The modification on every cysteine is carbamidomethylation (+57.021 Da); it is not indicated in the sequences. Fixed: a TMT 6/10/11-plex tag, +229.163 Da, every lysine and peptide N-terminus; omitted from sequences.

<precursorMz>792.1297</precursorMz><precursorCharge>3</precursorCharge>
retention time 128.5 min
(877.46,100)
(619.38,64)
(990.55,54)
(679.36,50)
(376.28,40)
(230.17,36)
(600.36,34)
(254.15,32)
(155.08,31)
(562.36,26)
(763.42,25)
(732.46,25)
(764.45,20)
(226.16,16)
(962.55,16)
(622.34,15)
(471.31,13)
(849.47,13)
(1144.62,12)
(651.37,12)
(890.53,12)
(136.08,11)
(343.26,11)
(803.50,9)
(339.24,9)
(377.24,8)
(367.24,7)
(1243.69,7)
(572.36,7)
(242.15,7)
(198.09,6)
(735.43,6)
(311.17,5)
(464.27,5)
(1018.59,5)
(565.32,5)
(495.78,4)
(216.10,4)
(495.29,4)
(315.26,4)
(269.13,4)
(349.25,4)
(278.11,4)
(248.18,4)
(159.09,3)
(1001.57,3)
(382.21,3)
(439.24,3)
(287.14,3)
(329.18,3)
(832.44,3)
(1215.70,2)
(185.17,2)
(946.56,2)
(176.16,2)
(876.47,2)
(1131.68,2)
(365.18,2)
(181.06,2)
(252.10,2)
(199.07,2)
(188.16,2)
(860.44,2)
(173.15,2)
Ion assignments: y1 +K 376.28 | y2 +W 562.36 | y3 +G 619.38 | y4 +I 732.46 | y5 +A 803.50 | y6 +S 890.53 | y7 +Q 1018.59 | y8 +I 1131.68 | b1 +L 343.26 | b2 +Q 471.31 | b3 +E 600.36 | b4 +Y 763.42 | b5 +N 877.46 | b6 +I 990.55 | b8 +PG 1144.62 | b9 +V 1243.69 | y7-NH3 1001.57 | b5-NH3 860.44 | a1 315.26 | a3 572.36 | a4 735.43 | a5 849.47 | a6 962.55 | a9 1215.70 | internal PG 155.08 | internal QS-H2O 198.09 | internal QS 216.10 | internal IQ 242.15 | internal PGV 254.15 | internal QSA-H2O 269.13 | internal YN 278.11 | internal QSA 287.14 | internal IQS-H2O 311.17 | internal IQS 329.18 | internal IPGV 367.24 | internal NIPG 382.21 | internal PGVIQ 495.29 | Y immonium 136.08 | W immonium 159.09 | whole tag 230.17
Matches: {"LQEYNIPGVIQSAIGWK": "probable, 90%"}
Formula: C105[13C]8H178N24[15N]2O29
Mass error: +8.9 ppm
Intensity explained: 79%
Bonds covered: 15 of 16
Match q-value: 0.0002
Source protein: Phosphatidate cytidylyltransferase 2 (Cds2, Q99L43)

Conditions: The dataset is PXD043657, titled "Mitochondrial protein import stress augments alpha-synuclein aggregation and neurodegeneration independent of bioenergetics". Taxon: Mus musculus. Experimental condition: material: spinal cord, Triton X-100 insoluble fraction; extract: 0.5% Triton X-100 insoluble fraction. The digesting enzyme was trypsin. The spectra were recorded on Orbitrap Fusion Lumos.